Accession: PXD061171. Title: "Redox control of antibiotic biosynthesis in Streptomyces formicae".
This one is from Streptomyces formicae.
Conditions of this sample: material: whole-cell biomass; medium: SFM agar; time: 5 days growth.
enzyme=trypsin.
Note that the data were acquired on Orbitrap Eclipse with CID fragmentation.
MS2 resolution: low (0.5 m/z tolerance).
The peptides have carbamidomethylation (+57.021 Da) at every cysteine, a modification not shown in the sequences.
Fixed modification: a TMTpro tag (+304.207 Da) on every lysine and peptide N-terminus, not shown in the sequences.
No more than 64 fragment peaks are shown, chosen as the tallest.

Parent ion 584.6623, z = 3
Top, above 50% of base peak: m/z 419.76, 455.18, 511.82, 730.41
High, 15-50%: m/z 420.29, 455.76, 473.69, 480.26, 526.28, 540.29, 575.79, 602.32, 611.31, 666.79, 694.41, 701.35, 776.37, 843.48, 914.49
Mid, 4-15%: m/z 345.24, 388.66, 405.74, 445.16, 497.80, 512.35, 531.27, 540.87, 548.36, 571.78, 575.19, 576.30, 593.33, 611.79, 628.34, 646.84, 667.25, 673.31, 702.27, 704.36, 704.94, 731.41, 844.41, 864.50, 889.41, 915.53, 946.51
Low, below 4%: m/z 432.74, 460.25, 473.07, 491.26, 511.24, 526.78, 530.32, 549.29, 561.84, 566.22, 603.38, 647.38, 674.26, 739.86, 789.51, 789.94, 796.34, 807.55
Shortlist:
1. DAPLHALGAAADAVR	almost certain, 99%
Modified residues: only the fixed ones; Molecular formula: C70[13C]7H127N21[15N]2O23; Theoretical neutral mass: 1750.9651 Da; Error: -0.0 ppm; Bonds covered: 13 of 14; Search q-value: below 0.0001; Species: Streptomyces formicae; Measured neutral mass: 1750.965 Da; Residues whose order the peaks leave open: P3-L4
Annotated peaks: 455.18 -> b6(2+) | 419.76 -> b5(2+) | 730.41 -> y8 | 511.82 -> b7(2+) | 843.48 -> y9 | 540.29 -> b8(2+) | 701.35 -> b4 | 420.29 -> b1 | 914.49 -> y10 | 575.79 -> b9(2+) | 666.79 -> y14(2+) | 611.31 -> b10(2+) | 602.32 -> y6 | 526.28 -> y11(2+) | 673.31 -> y7 | 731.41 -> y8 M+1 | 531.27 -> y5 | 704.36 -> b12(2+) | 844.41 -> y9 M+1 | 345.24 -> y3 | 915.53 -> y10 M+1 | 702.27 -> b4 M+1 | 646.84 -> b11(2+) | 674.26 -> y7 M+1 | 789.51 -> b14(2+) | 460.25 -> y4 | 603.38 -> y6 M+1 | 491.26 -> b2 | 739.86 -> b13(2+)